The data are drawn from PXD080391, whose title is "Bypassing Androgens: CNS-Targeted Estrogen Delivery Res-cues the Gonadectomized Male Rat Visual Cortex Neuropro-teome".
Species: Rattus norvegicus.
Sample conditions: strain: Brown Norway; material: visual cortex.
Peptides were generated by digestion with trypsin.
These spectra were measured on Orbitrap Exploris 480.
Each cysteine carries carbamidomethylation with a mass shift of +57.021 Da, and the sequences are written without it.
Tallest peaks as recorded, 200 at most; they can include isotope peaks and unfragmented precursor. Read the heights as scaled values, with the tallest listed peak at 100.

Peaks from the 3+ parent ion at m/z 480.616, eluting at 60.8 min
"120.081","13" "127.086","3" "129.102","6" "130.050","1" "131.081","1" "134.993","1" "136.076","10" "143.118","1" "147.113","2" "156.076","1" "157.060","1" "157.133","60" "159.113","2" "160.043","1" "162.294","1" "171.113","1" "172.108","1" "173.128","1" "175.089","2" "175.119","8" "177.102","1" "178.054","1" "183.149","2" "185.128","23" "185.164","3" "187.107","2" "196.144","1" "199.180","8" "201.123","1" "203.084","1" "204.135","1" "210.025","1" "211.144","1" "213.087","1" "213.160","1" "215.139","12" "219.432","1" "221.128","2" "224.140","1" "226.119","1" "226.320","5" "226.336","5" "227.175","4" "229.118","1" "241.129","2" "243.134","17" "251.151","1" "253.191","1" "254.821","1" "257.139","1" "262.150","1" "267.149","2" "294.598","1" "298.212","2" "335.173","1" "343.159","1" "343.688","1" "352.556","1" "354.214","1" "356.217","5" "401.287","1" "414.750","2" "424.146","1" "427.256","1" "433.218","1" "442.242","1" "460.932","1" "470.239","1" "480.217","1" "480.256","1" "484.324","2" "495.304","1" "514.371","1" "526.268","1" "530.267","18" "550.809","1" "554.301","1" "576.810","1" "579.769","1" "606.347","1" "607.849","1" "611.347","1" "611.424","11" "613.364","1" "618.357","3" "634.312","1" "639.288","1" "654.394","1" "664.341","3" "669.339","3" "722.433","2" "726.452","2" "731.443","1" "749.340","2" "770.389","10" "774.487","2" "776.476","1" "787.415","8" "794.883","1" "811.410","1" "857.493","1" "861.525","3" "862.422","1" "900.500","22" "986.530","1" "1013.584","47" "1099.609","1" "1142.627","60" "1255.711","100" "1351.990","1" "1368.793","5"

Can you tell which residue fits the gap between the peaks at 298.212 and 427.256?
That is a gap of 129.044, so it matches glutamate (E) (residue mass 129.043).

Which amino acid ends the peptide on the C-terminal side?
It is arginine (R).

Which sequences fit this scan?
1. ALLELLTRPGNSR (very high, 99%)

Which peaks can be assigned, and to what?
157.133: a2; 175.119: y1; 185.128: b2; 199.180: int LL-28; 215.139: int LT; 227.175: int LL; 243.134: int LE; 262.150: y2; 298.212: b3; 335.173: y6-17(2+); 343.688: y6(2+); 356.217: int LLE; 427.256: b4; 433.218: y4; 442.242: y8-17(2+); 484.324: int LLTR; 530.267: y5; 669.339: y6-17; 770.389: y7-17; 787.415: y7; 900.500: y8; 1013.584: y9; 1142.627: y10; 1255.711: y11; 1368.793: y12